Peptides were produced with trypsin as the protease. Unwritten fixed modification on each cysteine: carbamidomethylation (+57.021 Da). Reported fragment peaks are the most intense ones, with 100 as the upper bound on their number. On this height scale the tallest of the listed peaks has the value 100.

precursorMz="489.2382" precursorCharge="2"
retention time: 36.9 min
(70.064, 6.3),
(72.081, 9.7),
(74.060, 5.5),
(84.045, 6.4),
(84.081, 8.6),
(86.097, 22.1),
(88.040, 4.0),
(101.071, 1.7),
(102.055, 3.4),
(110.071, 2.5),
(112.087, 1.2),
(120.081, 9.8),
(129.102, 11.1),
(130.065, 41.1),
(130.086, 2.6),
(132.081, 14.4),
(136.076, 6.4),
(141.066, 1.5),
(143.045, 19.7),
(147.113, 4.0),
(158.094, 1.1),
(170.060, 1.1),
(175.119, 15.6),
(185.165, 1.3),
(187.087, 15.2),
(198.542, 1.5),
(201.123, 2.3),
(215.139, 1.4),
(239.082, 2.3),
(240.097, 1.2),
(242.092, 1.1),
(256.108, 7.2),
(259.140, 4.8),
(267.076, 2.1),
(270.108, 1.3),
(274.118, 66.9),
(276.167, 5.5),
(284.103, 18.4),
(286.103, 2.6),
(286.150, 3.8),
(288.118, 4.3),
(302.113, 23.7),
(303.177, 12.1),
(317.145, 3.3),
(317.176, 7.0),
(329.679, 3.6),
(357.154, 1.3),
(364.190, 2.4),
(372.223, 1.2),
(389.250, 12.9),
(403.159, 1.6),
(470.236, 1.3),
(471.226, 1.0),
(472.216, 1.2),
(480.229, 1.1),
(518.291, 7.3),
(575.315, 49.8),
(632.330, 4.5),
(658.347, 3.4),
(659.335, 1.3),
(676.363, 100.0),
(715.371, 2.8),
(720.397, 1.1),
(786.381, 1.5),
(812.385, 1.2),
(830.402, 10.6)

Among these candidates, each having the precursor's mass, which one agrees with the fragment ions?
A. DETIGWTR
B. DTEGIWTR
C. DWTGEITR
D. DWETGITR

DWTGEITR, choice C. Totals of matched b and y ions: 2 for A, 2 for B, 8 for C and 5 for D.

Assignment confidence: 99%
Assignments: 74.060: imm. T, 84.045: imm. E-H2O, 86.097: imm. L/I, 88.040: a1, 102.055: imm. E, 112.087: imm. R-NH3, 158.094: y1-NH3, 175.119: y1, 215.139: internal IT, 259.140: y2-NH3, 270.108: internal TGE-H2O, 274.118: a2, 276.167: y2, 284.103: b2-H2O, 288.118: internal TGE, 302.113: b2, 329.679: y6-H2O²⁺, 372.223: y3-NH3, 389.250: y3, 403.159: b3, 480.229: parent-H2O²⁺, 518.291: y4, 575.315: y5, 658.347: y6-H2O, 659.335: y6-NH3, 676.363: y6